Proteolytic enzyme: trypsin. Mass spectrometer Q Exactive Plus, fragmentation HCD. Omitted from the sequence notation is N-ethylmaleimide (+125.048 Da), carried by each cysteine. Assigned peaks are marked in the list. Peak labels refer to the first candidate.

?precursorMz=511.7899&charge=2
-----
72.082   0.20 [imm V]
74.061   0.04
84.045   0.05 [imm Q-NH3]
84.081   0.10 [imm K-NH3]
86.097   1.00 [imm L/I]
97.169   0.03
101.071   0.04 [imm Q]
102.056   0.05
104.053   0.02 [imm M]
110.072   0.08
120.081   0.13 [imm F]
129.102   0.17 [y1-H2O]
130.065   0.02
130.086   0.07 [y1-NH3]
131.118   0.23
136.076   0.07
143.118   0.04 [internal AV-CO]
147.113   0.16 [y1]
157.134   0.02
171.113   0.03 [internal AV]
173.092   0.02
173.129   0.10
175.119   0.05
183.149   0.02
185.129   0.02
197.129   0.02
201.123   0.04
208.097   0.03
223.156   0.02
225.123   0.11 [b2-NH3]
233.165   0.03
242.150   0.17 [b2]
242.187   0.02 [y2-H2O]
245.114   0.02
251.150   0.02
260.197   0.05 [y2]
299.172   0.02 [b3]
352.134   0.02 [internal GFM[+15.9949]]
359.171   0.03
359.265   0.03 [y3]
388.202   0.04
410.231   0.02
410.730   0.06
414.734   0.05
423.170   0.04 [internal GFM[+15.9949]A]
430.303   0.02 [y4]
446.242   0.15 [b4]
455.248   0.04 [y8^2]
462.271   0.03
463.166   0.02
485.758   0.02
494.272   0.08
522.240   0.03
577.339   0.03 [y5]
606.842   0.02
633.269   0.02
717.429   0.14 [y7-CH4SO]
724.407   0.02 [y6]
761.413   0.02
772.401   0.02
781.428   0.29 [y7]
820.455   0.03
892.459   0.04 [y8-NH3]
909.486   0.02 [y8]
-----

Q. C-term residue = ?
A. Lysine [K].

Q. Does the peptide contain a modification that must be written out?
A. Yes, the peptide has oxidation on M5.

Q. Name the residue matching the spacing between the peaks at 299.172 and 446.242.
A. Gap 147.070: phenylalanine (F), residue mass 147.068.

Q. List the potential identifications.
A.
1. LQGFM[+15.9949]AVLK | 0.99

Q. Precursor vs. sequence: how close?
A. The theoretical value, m/z 511.7888, yields a relative error of +2.2 ppm.

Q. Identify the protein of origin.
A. Probable DNA mismatch repair protein Msh6 (Msh6, Q9VUM0), residues 696 to 704.